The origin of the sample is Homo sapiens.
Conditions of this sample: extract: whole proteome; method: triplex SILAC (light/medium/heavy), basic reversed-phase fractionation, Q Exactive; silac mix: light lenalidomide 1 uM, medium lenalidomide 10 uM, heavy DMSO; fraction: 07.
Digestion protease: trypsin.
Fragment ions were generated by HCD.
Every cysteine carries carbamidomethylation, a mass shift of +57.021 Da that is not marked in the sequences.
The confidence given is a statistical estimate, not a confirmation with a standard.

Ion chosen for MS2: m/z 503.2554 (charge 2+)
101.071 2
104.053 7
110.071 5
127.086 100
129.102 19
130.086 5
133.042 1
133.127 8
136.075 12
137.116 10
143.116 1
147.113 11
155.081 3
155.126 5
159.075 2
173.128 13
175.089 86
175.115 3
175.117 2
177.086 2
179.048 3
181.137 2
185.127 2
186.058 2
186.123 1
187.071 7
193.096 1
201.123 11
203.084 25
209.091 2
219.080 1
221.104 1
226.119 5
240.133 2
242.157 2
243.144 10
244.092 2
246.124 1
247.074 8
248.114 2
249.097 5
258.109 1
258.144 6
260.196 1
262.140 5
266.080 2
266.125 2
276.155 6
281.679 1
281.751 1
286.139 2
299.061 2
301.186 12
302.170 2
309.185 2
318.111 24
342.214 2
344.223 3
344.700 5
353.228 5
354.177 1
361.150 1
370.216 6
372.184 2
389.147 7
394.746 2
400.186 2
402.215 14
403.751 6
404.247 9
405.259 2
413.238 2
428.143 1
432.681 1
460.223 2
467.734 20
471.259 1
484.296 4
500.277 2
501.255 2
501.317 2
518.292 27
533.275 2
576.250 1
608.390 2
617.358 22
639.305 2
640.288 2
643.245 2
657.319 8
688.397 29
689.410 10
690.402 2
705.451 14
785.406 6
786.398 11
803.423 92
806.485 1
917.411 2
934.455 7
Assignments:
* 104.053 = Imm-M
* 129.102 = y1-H2O
* 130.086 = y1-NH3
* 147.113 = y1
* 159.075 = int. DA-CO
* 175.089 = a2
* 187.071 = int. DA
* 203.084 = b2
* 219.080 = int. MD-CO
* 243.144 = int. NK
* 247.074 = int. MD
* 258.144 = y2-H2O
* 276.155 = y2
* 286.139 = int. DAV
* 309.185 = y5^2
* 318.111 = b3
* 342.214 = int. VNK
* 344.700 = y6^2
* 354.177 = int. NKE-H2O
* 361.150 = a4
* 372.184 = int. NKE
* 389.147 = b4
* 402.215 = y7^2
* 404.247 = y3
* 467.734 = y8^2
* 500.277 = y4-H2O
* 518.292 = y4
* 617.358 = y5
* 688.397 = y6
* 785.406 = y7-H2O
* 786.398 = y7-NH3
* 803.423 = y7
* 934.455 = y8
First choice: AMDAVNKEK (99%)
PTMs: none | Formula: C41H72N12O15S | Monoisotopic mass: 1004.4961 Da | Source protein: Transcriptional regulator ATRX (ATRX, P46100) | Protein positions: 419-427 | Neutral mass: 1004.496 Da